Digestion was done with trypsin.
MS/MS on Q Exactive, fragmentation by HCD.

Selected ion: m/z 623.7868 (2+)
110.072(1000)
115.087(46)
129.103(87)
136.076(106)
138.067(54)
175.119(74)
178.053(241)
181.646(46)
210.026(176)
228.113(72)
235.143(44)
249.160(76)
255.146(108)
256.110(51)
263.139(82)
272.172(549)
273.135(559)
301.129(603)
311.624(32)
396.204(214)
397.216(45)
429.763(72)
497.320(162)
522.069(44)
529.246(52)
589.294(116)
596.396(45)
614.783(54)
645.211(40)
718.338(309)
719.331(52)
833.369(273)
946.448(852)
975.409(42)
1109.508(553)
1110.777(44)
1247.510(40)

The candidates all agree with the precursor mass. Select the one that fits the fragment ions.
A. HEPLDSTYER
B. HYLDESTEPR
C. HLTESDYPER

The peptide is HYLDESTEPR (B). b and y ions with a match: 2 for A, 10 for B and 2 for C.

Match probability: 99%
Identified fragments: imm. H 110.072, imm. Y 136.076, y1 175.119, y2-17 255.146, y2 272.172, a2 273.135, b2 301.129, b3-18 396.204, b4 529.246, y5 589.294, prec-18^2 614.783, y6 718.338, y7 833.369, y8 946.448, b8 975.409, y9 1109.508